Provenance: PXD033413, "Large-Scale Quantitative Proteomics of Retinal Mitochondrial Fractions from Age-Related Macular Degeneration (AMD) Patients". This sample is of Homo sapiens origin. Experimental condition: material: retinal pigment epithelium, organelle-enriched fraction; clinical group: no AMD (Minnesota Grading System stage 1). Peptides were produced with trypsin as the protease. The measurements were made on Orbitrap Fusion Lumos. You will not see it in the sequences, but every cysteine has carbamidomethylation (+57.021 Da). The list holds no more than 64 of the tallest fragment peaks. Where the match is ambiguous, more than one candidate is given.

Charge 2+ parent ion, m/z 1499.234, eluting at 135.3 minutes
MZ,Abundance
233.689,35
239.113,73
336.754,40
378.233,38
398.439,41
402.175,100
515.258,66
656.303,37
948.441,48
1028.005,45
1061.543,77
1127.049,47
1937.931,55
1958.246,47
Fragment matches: 239.113: b2; 402.175: b3; 515.258: b4; 948.441: b8; 1061.543: b9
Candidate peptides:
1. THYIVGYNLPSYEYLYNLGDQYALK - low
Measured neutral mass: 2996.453 Da